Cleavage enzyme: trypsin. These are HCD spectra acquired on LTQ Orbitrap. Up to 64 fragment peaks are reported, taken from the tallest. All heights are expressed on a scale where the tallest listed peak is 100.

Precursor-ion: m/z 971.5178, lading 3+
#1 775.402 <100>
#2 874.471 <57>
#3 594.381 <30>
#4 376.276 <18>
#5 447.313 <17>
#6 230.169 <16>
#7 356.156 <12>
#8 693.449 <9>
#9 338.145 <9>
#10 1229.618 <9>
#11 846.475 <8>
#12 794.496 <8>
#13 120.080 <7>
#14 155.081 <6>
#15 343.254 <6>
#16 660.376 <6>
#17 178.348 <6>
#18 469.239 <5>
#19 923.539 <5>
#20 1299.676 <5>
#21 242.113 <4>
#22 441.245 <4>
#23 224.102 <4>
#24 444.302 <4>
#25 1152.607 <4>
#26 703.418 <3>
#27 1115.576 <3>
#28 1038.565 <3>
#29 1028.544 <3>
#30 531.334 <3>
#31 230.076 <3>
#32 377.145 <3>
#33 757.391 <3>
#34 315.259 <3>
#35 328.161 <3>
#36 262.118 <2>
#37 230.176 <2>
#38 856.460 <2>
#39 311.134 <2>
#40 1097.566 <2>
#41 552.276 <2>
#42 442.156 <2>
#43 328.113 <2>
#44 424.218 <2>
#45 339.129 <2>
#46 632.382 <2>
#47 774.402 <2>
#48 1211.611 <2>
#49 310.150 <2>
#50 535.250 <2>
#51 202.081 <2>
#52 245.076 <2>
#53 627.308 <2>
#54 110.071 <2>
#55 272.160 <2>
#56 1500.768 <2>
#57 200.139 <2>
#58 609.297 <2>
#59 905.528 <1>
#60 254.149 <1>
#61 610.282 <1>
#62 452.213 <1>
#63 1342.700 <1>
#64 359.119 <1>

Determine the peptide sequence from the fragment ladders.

In neutral form, the 3+ precursor at m/z 971.5178 has a mass of 2911.532 Da.

y fragments, read from the C-terminus, starting with one water and one proton (19.018):
y1 376.276: +357.258 = K(+229.16)
y2 447.313: +71.037 = A
y3 594.381: +147.068 = F
y4 693.449: +99.068 = V
y5 794.496: +101.047 = T
y6 923.539: +129.043 = E
y7 1038.565: +115.026 = D
y8 1152.607: +114.042 = N
y9 1299.676: +147.069 = F
MH+ - last y ion: 1612.86 = a gap, left open

b series, read from the N-terminus, beginning at a proton (1.007):
b1 343.254: +342.247 = L/I with the terminal +229.16
b2 444.302: +101.048 = T
b3 531.334: +87.032 = S
b4 660.376: +129.042 = E
b5 775.402: +115.026 = D
b6 874.471: +99.069 = V
b8 1028.544: +154.073 = possibly G + P (order not shown)
b9 1115.576: +87.032 = S
b10 1229.618: +114.042 = N
b11 1342.700: +113.082 = L/I
b13 1500.768: +158.068 = possibly A + S, or G + T (order not shown)

The complement of y 1299.676 lies 113.10 from b 1500.768: L/I

The steps fix [TMT6plex]-LTSEDV[154.073 Da]SNL[158.068 Da]LFNDETVFAK[TMT6plex], where a mass stands for residues that they leave open. Read L as L or I.

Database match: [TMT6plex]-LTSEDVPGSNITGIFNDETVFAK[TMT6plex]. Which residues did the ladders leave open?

154.073: PG, 154.074 by calculation
158.068: TG, 158.069 by calculation
Peptide mass: 2911.522 Da (calculated).

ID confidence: 0.99
Peaks accounted for:
376.276  y1
447.313  y2
594.381  y3
693.449  y4
794.496  y5
923.539  y6
1038.565  y7
1152.607  y8
1299.676  y9
343.254  b1
444.302  b2
531.334  b3
660.376  b4
775.402  b5
874.471  b6
1028.544  b8
1115.576  b9
1229.618  b10
1342.700  b11
1500.768  b13
905.528  y6-H2O
757.391  b5-H2O
856.460  b6-H2O
1097.566  b9-H2O
1211.611  b10-H2O
315.259  a1
632.382  a4
846.475  a6
155.081  internal PG
202.081  internal SN
224.102  internal PGS-H2O
230.076  internal ND
242.113  internal PGS
245.076  internal ED
254.149  internal VPG
262.118  internal FN
272.160  internal ITG
356.156  internal PGSN
359.119  internal NDE
377.145  internal FND
469.239  internal PGSNI
120.080  immonium F
230.169  intact tag